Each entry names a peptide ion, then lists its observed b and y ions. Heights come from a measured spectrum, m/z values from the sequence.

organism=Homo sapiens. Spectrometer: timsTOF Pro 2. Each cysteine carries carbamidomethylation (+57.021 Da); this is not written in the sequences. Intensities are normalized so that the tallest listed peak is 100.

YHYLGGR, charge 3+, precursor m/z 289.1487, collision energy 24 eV
- 232.140   53% "y2"
- 289.162   100% "y3"
- 301.130   74% "b2"
- 402.246   22% "y4"
- 464.193   21% "b3"
- 565.309   19% "y5"

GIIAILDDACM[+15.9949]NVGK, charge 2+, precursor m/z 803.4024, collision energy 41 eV
- 284.197   60% "b3"
- 355.234   79% "b4"
- 468.318   79% "b5"
- 564.281   100% "y5"
- 581.402   44% "b6"
- 724.312   67% "y6"
- 795.349   54% "y7"
- 882.493   60% "b9"
- 910.376   32% "y8"
- 1025.403   54% "y9"
- 1138.487   46% "y10"
- 1251.571   40% "y11"
- 1303.602   8% "b12"
- 1402.671   53% "b13"

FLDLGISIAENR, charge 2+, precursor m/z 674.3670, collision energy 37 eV
- 261.160   48% "b2"
- 376.187   47% "b3"
- 489.242   35% "y4"
- 489.271   42% "b4"
- 546.292   44% "b5"
- 602.326   45% "y5"
- 659.376   30% "b6"
- 689.358   100% "y6"
- 802.442   68% "y7"
- 859.463   46% "y8"
- 972.547   38% "y9"
- 1087.574   68% "y10"

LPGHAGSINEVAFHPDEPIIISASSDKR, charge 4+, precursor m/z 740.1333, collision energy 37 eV
- 296.656   23% "y5++"
- 303.214   24% "y2"
- 332.175   10% "y6++"
- 375.691   26% "y7++"
- 405.224   6% "b4"
- 432.233   32% "y8++"
- 476.262   23% "b5"
- 488.746   10% "b10++"
- 488.775   24% "y9++"
- 505.273   12% "y4"
- 533.283   10% "b6"
- 538.280   15% "b11++"
- 573.799   15% "b12++"
- 592.305   28% "y5"
- 593.843   19% "y11++"
- 620.315   9% "b7"
- 647.333   3% "b13++"
- 663.342   51% "y6"
- 715.862   17% "b14++"
- 715.878   18% "y13++"
- 733.399   10% "b8"
- 750.374   43% "y7"
- 764.389   9% "b15++"
- 764.404   12% "y14++"
- 821.902   13% "b16++"
- 832.934   21% "y15++"
- 847.442   9% "b9"
- 863.458   52% "y8"
- 886.424   46% "b17++"
- 906.468   9% "y16++"
- 934.950   16% "b18++"
- 941.987   6% "y17++"
- 976.485   15% "b10"
- 976.542   8% "y9"
- 991.492   100% "b19++"
- 991.521   12% "y18++"
- 1048.034   61% "b20++"
- 1056.042   11% "y19++"
- 1075.553   10% "b11"
- 1089.626   14% "y10"
- 1104.576   14% "b21++"
- 1113.063   3% "y20++"
- 1146.590   5% "b12"
- 1186.679   7% "y11"
- 1241.632   11% "y23++"
- 1293.659   5% "b13"
- 1328.156   11% "b26++"
- 1422.717   7% "y27++"
- 1430.718   16% "b14"
- 1527.801   3% "y14"

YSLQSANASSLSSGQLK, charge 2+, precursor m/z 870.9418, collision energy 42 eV
- 492.245   76% "b4"
- 532.309   49% "y5"
- 619.341   64% "y6"
- 650.314   47% "b6"
- 819.457   42% "y8"
- 906.489   57% "y9"
- 977.526   96% "y10"
- 1091.569   41% "y11"
- 1162.606   81% "y12"
- 1249.638   100% "y13"
- 1490.781   44% "y15"

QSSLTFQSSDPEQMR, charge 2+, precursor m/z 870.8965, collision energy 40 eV
- 660.313   85% "y5"
- 775.340   83% "y6"
- 792.389   100% "b7"
- 862.372   99% "y7"
- 879.421   95% "b8"
- 949.404   73% "y8"
- 1224.531   67% "y10"
- 1325.579   66% "y11"

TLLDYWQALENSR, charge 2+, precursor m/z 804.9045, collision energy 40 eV
- 376.194   60% "y3"
- 443.250   23% "b4"
- 505.237   41% "y4"
- 606.313   69% "b5"
- 618.321   39% "y5"
- 689.358   60% "y6"
- 792.393   43% "b6"
- 817.416   100% "y7"
- 920.451   49% "b7"
- 1003.496   7% "y8"
- 1166.559   32% "y9"
- 1281.586   36% "y10"
- 1394.670   31% "y11"

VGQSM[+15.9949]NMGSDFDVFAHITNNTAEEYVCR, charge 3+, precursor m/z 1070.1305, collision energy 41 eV
- 519.223   68% "b5"
- 597.281   74% "y4"
- 633.266   61% "b6"
- 764.307   61% "b7"
- 803.868   45% "y13++"
- 839.386   97% "y14++"
- 855.367   33% "y6"
- 926.404   47% "y7"
- 926.903   76% "b17++"
- 962.455   65% "y16++"
- 1019.968   98% "y17++"
- 1034.449   100% "b19++"
- 1093.502   36% "y18++"
- 1151.016   74% "y19++"
- 1177.512   56% "b22++"
- 1194.532   85% "y20++"
- 1223.042   68% "y21++"
- 1288.563   90% "y22++"
- 1345.584   73% "y23++"
- 1356.585   56% "y11"
- 1384.551   39% "b13"

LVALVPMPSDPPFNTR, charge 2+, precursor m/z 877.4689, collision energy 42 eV
- 284.197   70% "b3"
- 397.281   95% "b4"
- 496.349   94% "b5"
- 731.383   100% "y6"
- 1258.589   75% "y11"